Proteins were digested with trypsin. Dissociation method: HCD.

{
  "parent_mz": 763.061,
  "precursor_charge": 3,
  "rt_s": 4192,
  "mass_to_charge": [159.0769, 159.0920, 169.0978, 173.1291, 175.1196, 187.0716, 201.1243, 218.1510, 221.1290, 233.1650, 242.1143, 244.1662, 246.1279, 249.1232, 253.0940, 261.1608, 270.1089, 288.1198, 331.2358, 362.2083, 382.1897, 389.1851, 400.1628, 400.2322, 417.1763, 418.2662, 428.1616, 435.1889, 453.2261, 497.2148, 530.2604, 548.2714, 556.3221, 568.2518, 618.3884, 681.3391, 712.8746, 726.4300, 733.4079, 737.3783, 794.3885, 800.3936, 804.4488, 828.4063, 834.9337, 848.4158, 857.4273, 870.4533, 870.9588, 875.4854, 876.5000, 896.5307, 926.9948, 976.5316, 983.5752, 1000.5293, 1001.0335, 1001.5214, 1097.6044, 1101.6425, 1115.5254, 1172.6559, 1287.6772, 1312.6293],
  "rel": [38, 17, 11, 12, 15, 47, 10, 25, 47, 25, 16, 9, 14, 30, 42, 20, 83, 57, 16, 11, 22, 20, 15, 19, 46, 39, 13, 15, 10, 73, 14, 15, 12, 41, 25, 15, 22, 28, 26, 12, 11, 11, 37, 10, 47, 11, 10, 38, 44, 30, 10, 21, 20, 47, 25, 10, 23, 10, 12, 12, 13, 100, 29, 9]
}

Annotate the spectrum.
y2 +AK (218.1510), y3 +L (331.2358), y4 +S (418.2662), y6 +SI (618.3884), y7 +D (733.4079), y8 +A (804.4488), y9 +A (875.4854), y10 +T (976.5316), y12 +PV (1172.6559), y13 +D (1287.6772), y14++ +H (712.8746), y16++ +PF (834.9337), y17++ +A (870.4533), y18++ +L (926.9948), y19++ +F (1000.5293), b2 +DA (187.0716), b3 +T (288.1198), b4 +F (435.1889), b5 +L (548.2714), b10 (1115.5254), y2-NH3 (201.1243), b3-H2O (270.1089), b4-H2O (417.1763), b5-H2O (530.2604), a2 (159.0769), int(AP) (169.0978), int(TF-CO) (221.1290), int(FL-CO) (233.1650), int(TF) (249.1232), int(HD) (253.0940), int(FL) (261.1608), int(TFL) (362.2083), int(PFH) (382.1897), int(FHD) (400.1628), int(APFH) (453.2261), int(PFHD) (497.2148), y17++ isotope (870.9588), y19++ isotope (1001.0335)

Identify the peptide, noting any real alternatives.
DATFLAPFHDPVTAADSISLAK
Confidence: confident, 99%

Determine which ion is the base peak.
Peak m/z 1172.6559 -> y12: the last 12 residues (PVTAADSISLAK), charge 1+.

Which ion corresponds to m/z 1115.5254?
The signal at m/z 1115.5254 corresponds to b10, namely the first 10 residues (DATFLAPFHD), charge 1+.

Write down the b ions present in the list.
b2, b3, b4, b5 and b10.

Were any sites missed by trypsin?
Zero.